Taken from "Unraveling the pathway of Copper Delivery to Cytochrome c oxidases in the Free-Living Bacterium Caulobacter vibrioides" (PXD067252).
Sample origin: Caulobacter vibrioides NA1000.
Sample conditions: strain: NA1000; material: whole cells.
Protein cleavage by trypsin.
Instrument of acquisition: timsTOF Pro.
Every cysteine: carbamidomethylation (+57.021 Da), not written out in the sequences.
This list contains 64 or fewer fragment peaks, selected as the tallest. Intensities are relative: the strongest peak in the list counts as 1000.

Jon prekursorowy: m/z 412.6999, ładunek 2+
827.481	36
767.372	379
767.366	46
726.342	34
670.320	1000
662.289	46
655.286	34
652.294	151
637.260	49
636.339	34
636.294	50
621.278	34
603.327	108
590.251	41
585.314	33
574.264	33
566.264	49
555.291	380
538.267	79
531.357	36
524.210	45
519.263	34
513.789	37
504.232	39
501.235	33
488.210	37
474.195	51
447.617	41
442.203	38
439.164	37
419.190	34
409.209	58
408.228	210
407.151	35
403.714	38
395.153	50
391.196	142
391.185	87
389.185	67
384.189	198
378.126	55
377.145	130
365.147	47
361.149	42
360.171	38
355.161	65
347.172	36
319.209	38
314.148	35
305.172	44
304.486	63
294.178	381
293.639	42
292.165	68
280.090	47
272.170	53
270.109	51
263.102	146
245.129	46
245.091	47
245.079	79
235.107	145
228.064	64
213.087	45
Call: GPDFNFK (99%)
Precursor mass error: -1.5 ppm
Matched intensity: 59%
Cleavages seen: 5 of 6
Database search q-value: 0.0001
Protein match: Phosphate-binding protein (CCNA_01583, A0A0H3C9T4)
Position in protein: 121-127
Organism: Caulobacter vibrioides
Measured neutral mass: 823.385 Da
Order taken from the database: F6-K7
Fragment matches: 670.320 y_5; 294.178 y_2; 555.291 y_4; 767.372 y_6; 408.228 y_3; 384.189 y_6 2+; 263.102 internal DF; 235.107 internal DF-CO; 391.196 y_3-NH3; 377.145 internal DFN; 538.267 y_4-NH3; 270.109 b_3; 474.195 internal PDFN; 213.087 internal PD; 524.210 internal DFNF